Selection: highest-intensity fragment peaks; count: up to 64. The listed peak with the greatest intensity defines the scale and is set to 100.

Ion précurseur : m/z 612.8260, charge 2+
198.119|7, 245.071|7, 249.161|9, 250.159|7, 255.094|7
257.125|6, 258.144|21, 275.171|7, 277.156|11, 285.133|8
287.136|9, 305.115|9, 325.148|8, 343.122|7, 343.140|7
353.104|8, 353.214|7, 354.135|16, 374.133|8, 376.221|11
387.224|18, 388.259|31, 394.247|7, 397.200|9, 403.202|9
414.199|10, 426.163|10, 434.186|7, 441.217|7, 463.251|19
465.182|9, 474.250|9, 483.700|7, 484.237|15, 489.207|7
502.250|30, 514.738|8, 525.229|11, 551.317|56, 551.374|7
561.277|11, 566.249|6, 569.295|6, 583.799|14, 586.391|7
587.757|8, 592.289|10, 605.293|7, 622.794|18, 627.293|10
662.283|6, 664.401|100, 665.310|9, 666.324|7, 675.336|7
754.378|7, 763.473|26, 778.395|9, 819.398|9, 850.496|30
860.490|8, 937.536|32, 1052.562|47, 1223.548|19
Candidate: ATDSSVLYIQK (prob. 99%)
Mods: none | Mass error: -1.9 ppm | Intensity explained: 48% | Cleavages seen: 8 of 10 | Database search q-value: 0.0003 | Observed mass: 1223.637 Da | Order taken from the database: A1-T2, Q10-K11
Annotation: {"249.161": "internal LY-CO", "258.144": "y2-NH3", "275.171": "y2", "277.156": "internal LY", "376.221": "internal VLY", "387.224": "internal SSVL", "388.259": "y3", "463.251": "internal SVLY", "551.317": "y4", "664.401": "y5", "763.473": "y6", "819.398": "b8-H2O", "850.496": "y7", "937.536": "y8", "1052.562": "y9"}

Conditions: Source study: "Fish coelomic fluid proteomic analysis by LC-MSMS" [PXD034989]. The digestion used trypsin. Acquisition instrument: timsTOF Pro.